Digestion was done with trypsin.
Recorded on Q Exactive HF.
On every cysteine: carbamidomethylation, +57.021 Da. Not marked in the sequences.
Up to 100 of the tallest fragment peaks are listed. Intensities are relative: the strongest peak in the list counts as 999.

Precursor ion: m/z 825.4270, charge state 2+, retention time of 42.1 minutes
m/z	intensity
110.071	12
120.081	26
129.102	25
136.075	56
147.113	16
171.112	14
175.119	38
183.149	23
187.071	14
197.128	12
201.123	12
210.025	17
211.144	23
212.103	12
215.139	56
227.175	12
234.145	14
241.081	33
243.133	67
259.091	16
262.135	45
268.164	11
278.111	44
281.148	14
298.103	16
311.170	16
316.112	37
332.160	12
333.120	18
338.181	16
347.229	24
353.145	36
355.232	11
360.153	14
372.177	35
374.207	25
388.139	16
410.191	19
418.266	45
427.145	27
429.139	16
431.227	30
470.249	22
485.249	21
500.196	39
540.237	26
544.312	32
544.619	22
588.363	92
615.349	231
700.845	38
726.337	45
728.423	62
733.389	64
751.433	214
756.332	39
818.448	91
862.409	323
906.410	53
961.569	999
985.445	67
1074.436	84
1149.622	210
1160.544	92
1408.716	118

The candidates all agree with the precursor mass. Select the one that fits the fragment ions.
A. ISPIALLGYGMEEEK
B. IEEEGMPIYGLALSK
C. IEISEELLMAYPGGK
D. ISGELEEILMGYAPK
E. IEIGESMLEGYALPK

Option B: IEEEGMPIYGLALSK.

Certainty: 99%
Assigned peaks: y1-H2O 129.102; immonium Y 136.075; y1 147.113; internal GL 171.112; internal PI-CO 183.149; internal EG 187.071; internal LS 201.123; internal PI 211.144; a2 215.139; y2 234.145; internal EE-H2O 241.081; b2 243.133; internal EE 259.091; internal EEG-H2O 298.103; internal EEG 316.112; y3 347.229; internal GLAL 355.232; b3 372.177; internal PIY 374.207; y4 418.266; internal PIYG 431.227; b5-H2O 540.237; internal PIYGL 544.312; y6 588.363; internal PIYGLA 615.349; y7 751.433; y9 961.569; y11 1149.622